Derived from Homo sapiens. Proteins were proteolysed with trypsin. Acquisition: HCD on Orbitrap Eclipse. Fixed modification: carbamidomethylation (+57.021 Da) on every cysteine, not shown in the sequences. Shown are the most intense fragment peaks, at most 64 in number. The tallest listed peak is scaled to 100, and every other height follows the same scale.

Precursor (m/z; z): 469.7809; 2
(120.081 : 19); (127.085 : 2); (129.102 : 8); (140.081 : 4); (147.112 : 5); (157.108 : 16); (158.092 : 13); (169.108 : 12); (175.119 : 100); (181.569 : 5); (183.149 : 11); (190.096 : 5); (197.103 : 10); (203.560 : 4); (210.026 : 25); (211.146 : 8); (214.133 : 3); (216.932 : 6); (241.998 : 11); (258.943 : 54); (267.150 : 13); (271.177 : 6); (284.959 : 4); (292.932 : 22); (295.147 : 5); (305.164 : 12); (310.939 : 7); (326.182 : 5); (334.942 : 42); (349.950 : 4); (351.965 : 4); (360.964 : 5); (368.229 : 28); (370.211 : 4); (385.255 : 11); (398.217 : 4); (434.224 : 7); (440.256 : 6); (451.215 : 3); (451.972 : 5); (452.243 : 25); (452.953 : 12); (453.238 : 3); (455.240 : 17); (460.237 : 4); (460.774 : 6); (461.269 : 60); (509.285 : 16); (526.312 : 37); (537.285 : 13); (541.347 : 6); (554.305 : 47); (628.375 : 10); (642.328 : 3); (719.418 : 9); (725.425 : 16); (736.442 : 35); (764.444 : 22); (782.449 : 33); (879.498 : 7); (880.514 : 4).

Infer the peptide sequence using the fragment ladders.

Since the precursor at m/z 469.7809 has charge 2+, its neutral mass is 937.547 Da.

y-ion ladder, read starting at the C-terminus, from H2O plus a proton (19.018):
y1 175.119: +156.101 = R
y3 385.255: +210.136 = tentatively L/I + P, order unknown
y(n) 541.347: +156.092 = tentatively R, or G + V, order unknown
y(n) 628.375: +87.028 = S
y(n) 725.425: +97.050 = P
y(n) 782.449: +57.024 = G
Gap from the last y ion to MH+: 156.11 = R

b series, read from the N-terminus, beginning at a proton (1.007):
b2 214.133: +213.126 = tentatively G + R, or N + V, order unknown
b4 398.217: +184.084 = tentatively P + S, order unknown
b5 455.240: +57.023 = G
b6 554.305: +99.065 = V
b8 764.444: +210.139 = tentatively L/I + P, order unknown
Final b -> MH+ less water: 156.10 = R

That gives RGPSGV[gap 210.139]R; these steps do not settle the rest.

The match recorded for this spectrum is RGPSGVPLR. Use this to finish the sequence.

210.139 Da is PL, whose residues add up to 210.137.
Calculated mass 937.546 Da; observed 937.547 Da.

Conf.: 0.99
Peak assignments: 157.108 y1-H2O, 158.092 y1-NH3, 175.119 y1, 183.149 int. PL-CO, 197.103 b2-NH3, 211.146 int. PL, 214.133 b2, 271.177 y5++, 326.182 b7++, 368.229 y3-NH3, 385.255 y3, 398.217 b4, 455.240 b5, 460.774 precursor-H2O++, 461.269 precursor-NH3++, 526.312 a6, 537.285 b6-NH3, 541.347 y5, 554.305 b6, 628.375 y6, 725.425 y7, 764.444 b8, 782.449 y8